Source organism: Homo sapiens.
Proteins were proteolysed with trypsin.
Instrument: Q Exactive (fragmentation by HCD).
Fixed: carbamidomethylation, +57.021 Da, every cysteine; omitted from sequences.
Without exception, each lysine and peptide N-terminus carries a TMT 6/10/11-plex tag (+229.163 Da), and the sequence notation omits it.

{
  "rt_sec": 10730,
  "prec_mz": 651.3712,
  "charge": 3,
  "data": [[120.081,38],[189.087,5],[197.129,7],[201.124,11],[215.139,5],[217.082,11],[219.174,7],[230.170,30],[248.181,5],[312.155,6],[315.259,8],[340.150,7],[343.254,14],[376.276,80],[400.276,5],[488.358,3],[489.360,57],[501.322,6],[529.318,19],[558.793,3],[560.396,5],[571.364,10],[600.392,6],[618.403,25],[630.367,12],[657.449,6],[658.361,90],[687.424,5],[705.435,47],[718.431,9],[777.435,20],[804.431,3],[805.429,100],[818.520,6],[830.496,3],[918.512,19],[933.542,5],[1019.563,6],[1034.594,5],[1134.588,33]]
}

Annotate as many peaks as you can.
m/z 805.429: b5
m/z 658.361: b4
m/z 376.276: y1
m/z 489.360: y2
m/z 705.435: y4
m/z 120.081: imm F
m/z 1134.588: b8
m/z 230.170: cleaved tag
m/z 618.403: y3
m/z 777.435: a5
m/z 529.318: b3
m/z 918.512: b6
m/z 343.254: b1
m/z 630.367: a4
m/z 217.082: internal TD
m/z 201.124: internal LS
m/z 315.259: a1
m/z 197.129: internal LT-H2O
m/z 600.392: y3-H2O
m/z 818.520: y5
m/z 501.322: a3
m/z 1019.563: b7
m/z 189.087: internal TD-CO
m/z 215.139: internal LT
m/z 400.276: b2
m/z 687.424: y4-H2O
m/z 933.542: y6
m/z 1034.594: y7

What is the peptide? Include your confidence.
IGEEFLTDLSQ(+0.98)LK
Conf.: secure, 99%
Not ruled out: none

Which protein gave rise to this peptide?
Glycogen phosphorylase, brain form (PYGB, P11216), residues 508 to 520.